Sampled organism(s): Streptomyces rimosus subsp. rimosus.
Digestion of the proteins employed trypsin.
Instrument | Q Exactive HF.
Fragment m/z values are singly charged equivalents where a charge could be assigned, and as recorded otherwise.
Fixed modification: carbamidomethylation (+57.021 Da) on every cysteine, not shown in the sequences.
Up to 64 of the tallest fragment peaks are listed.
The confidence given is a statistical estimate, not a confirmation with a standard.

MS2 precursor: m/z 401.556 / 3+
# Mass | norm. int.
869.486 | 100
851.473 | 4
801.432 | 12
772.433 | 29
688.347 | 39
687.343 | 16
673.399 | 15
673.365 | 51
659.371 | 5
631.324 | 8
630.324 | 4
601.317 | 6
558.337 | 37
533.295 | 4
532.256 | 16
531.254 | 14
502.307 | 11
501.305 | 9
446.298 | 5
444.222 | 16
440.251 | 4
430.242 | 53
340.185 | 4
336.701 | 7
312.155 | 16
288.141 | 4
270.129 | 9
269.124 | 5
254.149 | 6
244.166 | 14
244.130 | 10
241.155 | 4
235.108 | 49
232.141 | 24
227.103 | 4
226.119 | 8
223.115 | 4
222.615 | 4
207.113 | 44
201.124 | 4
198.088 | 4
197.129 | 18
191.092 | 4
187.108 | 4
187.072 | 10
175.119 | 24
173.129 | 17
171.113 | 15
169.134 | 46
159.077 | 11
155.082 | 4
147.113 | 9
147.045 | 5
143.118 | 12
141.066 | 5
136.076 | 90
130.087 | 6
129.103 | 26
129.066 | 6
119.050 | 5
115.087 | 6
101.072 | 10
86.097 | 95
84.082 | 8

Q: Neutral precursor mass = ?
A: From (m/z − 1.00728) × 3 we get 1201.646 Da.

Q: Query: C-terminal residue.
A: Arginine, R.

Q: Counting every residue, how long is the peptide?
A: 11 residues in total.

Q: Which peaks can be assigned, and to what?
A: {"84.082": "K-NH3 immonium", "136.076": "Y immonium", "141.066": "internal-GT-H2O", "143.118": "internal-AV-CO", "155.082": "internal-PG", "159.077": "internal-GT", "169.134": "internal-VP-CO", "171.113": "internal-AV", "175.119": "y1", "197.129": "internal-VP", "207.113": "a2", "235.108": "b2", "244.130": "internal-DK", "312.155": "internal-PVD", "430.242": "y4", "440.251": "internal-PVDK", "558.337": "y5", "673.365": "y6", "772.433": "y7", "851.473": "y8-H2O", "869.486": "y8"}

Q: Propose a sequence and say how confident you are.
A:
* YAVPVDKPGTR - high, 99%

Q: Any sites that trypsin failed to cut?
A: No missed sites.

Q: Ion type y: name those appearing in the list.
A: y1, y4, y5, y6, y7 and y8.